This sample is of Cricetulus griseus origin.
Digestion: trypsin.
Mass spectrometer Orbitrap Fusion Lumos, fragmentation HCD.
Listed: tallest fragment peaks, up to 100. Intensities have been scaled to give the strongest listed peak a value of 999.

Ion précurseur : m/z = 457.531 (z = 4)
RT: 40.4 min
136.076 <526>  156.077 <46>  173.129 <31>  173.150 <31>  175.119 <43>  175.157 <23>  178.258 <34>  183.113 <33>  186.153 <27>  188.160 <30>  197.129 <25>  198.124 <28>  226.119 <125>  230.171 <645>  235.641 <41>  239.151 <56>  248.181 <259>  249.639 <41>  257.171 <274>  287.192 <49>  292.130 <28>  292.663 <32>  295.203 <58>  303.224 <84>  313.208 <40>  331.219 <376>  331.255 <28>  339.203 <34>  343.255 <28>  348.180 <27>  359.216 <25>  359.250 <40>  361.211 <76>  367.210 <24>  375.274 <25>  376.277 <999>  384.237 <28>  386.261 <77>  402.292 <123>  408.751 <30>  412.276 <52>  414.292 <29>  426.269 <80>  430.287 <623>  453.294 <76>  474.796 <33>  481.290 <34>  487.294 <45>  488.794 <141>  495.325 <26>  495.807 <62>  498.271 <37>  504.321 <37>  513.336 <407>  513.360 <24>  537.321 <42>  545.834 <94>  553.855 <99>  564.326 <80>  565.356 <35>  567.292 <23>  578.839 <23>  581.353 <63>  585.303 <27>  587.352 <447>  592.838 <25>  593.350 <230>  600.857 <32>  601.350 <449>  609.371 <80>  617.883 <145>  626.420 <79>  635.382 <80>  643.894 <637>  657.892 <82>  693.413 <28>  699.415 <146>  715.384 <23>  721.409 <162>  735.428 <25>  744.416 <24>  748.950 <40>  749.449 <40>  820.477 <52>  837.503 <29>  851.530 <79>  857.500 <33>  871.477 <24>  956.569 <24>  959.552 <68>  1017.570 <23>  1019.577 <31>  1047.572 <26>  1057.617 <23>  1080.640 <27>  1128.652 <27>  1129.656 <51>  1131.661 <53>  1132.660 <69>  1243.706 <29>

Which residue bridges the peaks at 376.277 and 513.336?
The residue mass of histidine (H) is 137.059, which matches the gap of 137.059.

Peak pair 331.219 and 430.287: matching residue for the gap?
Gap of 99.068 observed, consistent with residue mass 99.068 for valine (V).

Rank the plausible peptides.
1) (+229.16)-TVYQVRPQLHK(+229.16), probability 0.99

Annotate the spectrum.
y1 (376.277) | whole tag (230.171) | b2 (430.287) | imm. Y (136.076) | b8^2+ (601.350) | y2 (513.336) | b1 (331.219) | y2^2+ (257.171) | b3 (593.350) | b4 (721.409) | y9^2+ (699.415) | y8^2+ (617.883) | b6^2+ (488.794) | int. PQ (226.119) | a2 (402.292) | y7^2+ (553.855) | a1 (303.224) | b9^2+ (657.892) | y8-NH3^2+ (609.371) | y5^2+ (426.269) | y5 (851.530) | y3 (626.420) | b6-NH3 (959.552) | y6-NH3^2+ (495.807) | b5 (820.477) | b2-H2O (412.276) | b7^2+ (537.321) | y10^2+ 13C (749.449) | y1-NH3 (359.250) | y10^2+ (748.950) | y6^2+ (504.321) | a3 (565.356) | int. PQL (339.203) | int. QVRP (481.290) | int. YQ (292.130) | int. QVR (384.237) | int. PQ-CO (198.124) | a4 (693.413) | y2-H2O (495.325) | b8-NH3^2+ (592.838)

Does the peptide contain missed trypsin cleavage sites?
There are none.

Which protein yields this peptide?
E3 ubiquitin/ISG15 ligase TRIM25 (I79_003959, G3H1D2), residues 602 to 612 (not unique: other genes encoding it, 1).

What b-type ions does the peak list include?
b1, b2, b3, b4, b5, b6, b7, b8 and b9.